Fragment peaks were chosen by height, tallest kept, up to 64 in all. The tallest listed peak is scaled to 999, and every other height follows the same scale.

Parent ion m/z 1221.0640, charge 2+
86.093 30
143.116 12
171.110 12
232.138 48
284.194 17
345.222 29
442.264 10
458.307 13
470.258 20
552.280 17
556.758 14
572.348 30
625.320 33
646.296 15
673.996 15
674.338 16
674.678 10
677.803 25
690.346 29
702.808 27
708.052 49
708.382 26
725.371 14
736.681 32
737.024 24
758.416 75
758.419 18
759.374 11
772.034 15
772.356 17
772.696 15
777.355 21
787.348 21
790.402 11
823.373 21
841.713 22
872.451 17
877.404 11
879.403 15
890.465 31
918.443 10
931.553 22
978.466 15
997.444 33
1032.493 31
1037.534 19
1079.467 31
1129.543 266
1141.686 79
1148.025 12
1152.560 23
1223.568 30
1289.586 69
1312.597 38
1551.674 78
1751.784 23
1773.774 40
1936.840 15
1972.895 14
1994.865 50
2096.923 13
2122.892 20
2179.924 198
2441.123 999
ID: GLIGEGYSIFDC(+57.02)PNC(+57.02)GENIIGR (confident, 99%)
Chemical formula: C104H161N29O35S2
Error: -0.7 ppm
Share of listed intensity explained: 66%
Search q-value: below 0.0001
Taxon: Cuniculiplasma divulgatum
Order not fixed by the main ion series: G1-L2, G4-E5, G6-Y7, S8-I9, G16-E17, G21-R22
Ion assignments:
232.138 y2
345.222 y3
458.307 y4
572.348 y5
758.416 y7
918.443 y8
1032.493 y9
1129.543 y10
1289.586 y11
702.808 y12^2
1551.674 y13
1751.784 y15
1079.467 y19^2
171.110 b2
284.194 b3
470.258 b5
690.346 b7
890.465 b9
1037.534 b10
1152.560 b11
1312.597 b12
2096.923 b19
759.374 b8-H2O
872.451 b9-H2O
143.116 a2
442.264 a5
2441.123 precursor

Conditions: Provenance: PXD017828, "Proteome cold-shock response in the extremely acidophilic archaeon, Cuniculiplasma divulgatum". The specimen is from Cuniculiplasma divulgatum. Sample details: strain: S5 (JCM 30642T); material: cells; medium: modified DSMZ medium 88. Cleaved with trypsin.